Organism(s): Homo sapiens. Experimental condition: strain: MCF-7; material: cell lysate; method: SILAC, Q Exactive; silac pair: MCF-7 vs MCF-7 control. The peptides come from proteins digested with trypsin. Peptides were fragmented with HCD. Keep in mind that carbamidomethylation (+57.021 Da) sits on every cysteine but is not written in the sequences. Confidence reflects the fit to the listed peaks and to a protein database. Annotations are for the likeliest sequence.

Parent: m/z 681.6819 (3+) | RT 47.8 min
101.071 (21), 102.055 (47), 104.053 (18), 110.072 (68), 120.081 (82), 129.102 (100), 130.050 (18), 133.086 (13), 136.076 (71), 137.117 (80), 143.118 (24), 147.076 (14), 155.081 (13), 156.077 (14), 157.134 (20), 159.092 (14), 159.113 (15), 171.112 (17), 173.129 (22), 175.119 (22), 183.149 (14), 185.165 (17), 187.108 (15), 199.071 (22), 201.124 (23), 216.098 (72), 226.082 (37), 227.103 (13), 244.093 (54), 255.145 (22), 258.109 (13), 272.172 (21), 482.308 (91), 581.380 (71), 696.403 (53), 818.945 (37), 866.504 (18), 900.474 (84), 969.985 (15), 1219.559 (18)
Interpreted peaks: 175.12 [y1 +R], 272.17 [y2 +P], 482.31 [y4 +PI], 581.38 [y5 +V], 696.40 [y6 +D], 866.50 [y8 +GI], 818.95 [y16 2+], 900.47 [y17 2+ +Y], 244.09 [b2 +NE], 255.15 [y2-NH3], 226.08 [b2-H2O], 216.10 [a2], 143.12 [internal-IG-CO], 171.11 [internal-IG], 102.06 [E immonium], 136.08 [Y immonium]
Possible peptides:
1. NEYGSRIGGNEGIDVPIPR	highly likely
PTMs: none; Matched intensity: 53%; Bond coverage: 8 of 18; Protein match: Far upstream element-binding protein 1 (FUBP1, Q96AE4); Protein positions: 266-284; Order not shown by the fragments: N1-E2, G4-E11, G12-I13, P16-I17